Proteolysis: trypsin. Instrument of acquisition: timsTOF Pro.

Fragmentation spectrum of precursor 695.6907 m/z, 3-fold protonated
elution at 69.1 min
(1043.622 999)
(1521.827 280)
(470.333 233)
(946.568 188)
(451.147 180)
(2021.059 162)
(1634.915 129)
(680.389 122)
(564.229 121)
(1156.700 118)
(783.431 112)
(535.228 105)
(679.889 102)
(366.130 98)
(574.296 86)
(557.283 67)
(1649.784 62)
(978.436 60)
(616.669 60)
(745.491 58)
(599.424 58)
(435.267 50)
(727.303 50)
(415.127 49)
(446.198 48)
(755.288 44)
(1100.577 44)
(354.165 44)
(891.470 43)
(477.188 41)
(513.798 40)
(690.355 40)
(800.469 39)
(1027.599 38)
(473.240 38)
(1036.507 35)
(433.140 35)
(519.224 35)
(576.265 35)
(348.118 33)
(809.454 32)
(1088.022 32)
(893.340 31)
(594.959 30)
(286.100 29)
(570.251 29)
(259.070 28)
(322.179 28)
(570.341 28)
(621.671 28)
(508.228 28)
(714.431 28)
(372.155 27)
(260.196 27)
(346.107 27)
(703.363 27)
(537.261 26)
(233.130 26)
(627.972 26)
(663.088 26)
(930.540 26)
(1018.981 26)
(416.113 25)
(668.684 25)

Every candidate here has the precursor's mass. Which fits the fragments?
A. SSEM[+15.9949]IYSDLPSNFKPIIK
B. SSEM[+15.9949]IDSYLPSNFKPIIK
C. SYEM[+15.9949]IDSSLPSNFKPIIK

Option A: SSEM[+15.9949]IYSDLPSNFKPIIK.

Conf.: confident, 99%
Ion assignments:
1043.622: y9+
1521.827: y13+
470.333: y4+
946.568: y8+
451.147: b4+
1634.915: y14+
680.389: y12++ isotope
564.229: b5+
1156.700: y10+
679.889: y12++
366.130: int(YSD)
574.296: int(PSNFK)
978.436: b9-CH4SO+
745.491: y6+
727.303: b6+
446.198: int(PSNF)
891.470: y15++
513.798: y9-NH3++
433.140: b4-H2O+
348.118: int(YSD-H2O)
809.454: y14-NH3++
286.100: b3-H2O+
570.341: y10-NH3++
260.196: y2+